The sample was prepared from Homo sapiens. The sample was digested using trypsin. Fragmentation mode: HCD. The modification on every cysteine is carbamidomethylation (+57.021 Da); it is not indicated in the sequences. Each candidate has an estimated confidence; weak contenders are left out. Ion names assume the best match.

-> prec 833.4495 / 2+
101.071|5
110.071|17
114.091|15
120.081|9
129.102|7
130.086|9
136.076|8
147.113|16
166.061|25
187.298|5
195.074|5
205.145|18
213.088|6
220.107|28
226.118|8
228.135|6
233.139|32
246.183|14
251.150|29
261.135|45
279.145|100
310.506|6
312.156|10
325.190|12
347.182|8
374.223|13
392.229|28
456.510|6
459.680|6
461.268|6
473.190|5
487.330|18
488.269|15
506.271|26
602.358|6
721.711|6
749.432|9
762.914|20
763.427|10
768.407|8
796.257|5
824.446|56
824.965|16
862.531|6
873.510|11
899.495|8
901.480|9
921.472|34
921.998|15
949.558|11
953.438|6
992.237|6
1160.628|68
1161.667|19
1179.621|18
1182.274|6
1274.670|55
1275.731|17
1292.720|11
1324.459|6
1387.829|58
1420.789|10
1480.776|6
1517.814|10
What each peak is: 147.113 is y1 +K, 246.183 is y2 +V, 487.330 is y4 +IQ, 602.358 is y5 +D, 749.432 is y6 +F, 1160.628 is y10, 1274.670 is y11 +N, 762.914 is y13^2 +HI, 279.145 is b2 +[+42.0106]-VH, 392.229 is b3 +I, 506.271 is b4 +N, 129.102 is y1-18, 130.086 is y1-17, 261.135 is b2-18, 374.223 is b3-18, 488.269 is b4-18, 114.091 is a1, 251.150 is a2, 824.446 is p-18^2, 228.135 is int IN, 325.190 is int INP, 101.071 is Imm-Q, 110.071 is Imm-H, 120.081 is Imm-F
First choice: [+42.0106]-VHINPNSLFDIQVK
Confidence in the match: confident
Could also be: nothing close
Calculated mass: 1664.8886 Da | Explained intensity: 55% | From protein: Glycogen phosphorylase, muscle form (PYGM, P11217) | Species: Homo sapiens | Neutral mass: 1664.884 Da